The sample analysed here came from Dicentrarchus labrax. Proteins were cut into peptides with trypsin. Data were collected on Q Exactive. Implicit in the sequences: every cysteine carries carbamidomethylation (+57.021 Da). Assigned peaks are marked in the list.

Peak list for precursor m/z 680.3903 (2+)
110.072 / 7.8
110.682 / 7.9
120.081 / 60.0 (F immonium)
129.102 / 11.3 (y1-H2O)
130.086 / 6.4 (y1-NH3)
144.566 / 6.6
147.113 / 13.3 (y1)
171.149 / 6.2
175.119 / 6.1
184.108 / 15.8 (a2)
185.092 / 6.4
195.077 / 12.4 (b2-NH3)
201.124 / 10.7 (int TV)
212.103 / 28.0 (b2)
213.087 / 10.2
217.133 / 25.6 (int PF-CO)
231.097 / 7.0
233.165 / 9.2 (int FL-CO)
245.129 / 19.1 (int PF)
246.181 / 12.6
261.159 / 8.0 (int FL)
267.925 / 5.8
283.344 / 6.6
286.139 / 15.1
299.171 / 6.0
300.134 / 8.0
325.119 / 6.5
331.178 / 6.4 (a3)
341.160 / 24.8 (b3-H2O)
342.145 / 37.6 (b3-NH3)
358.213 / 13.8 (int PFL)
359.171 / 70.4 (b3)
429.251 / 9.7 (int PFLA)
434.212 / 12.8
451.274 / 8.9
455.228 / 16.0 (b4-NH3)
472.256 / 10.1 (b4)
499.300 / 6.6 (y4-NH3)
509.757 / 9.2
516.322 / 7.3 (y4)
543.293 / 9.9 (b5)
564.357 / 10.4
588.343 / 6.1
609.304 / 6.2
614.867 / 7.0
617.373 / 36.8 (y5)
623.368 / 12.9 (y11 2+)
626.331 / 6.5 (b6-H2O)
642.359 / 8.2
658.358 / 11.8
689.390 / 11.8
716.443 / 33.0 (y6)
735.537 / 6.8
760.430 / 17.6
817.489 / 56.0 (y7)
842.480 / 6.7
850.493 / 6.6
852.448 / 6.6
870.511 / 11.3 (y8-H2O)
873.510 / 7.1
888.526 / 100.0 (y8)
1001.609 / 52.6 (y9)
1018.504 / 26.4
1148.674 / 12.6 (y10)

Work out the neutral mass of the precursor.
Evaluating 2 × (m/z − 1.00728) gives 1358.766 Da.

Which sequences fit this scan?
NPFLATVTVNRK
Match confidence: 0.99
Close rivals: none in contention

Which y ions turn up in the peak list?
y1, y4, y5, y6, y7, y8, y9, y10 and y11.

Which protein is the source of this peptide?
NADPH--cytochrome P450 reductase (POR, A0A8C4E776), residues 284 to 295 (other genes whose proteins hold it: 1).

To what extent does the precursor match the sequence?
The calculated m/z equals 680.3908; accordingly, the error equals -0.7 ppm.

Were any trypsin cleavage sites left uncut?
Cleavage was missed after R11, for a total of 1.